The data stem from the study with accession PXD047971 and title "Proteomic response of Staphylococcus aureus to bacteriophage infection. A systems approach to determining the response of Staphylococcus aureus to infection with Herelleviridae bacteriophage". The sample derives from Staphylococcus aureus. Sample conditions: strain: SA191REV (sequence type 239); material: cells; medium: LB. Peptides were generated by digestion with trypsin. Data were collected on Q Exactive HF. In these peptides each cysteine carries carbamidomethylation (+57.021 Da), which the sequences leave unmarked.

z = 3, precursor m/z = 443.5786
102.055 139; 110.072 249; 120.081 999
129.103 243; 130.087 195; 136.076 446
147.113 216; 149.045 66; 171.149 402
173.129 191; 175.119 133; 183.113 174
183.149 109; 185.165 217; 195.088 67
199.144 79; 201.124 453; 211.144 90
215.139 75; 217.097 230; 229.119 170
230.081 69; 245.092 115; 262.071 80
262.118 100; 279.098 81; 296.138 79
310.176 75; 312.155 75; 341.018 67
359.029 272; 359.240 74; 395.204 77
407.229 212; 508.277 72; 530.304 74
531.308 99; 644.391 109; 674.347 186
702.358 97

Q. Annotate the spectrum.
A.
  147.113 y1
  310.176 y2
  407.229 y3
  508.277 y4
  702.358 y6
  199.144 b2
  129.103 y1-H2O
  130.087 y1-NH3
  171.149 a2
  395.204 internal TVGH
  102.055 immonium E
  110.072 immonium H
  136.076 immonium Y

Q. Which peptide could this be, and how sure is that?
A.
1) VVEVTVGHTPYK (0.99)

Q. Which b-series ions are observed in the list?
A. b2.

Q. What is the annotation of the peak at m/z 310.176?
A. m/z 310.176 = y2; the last 2 residues (YK), charge 1+.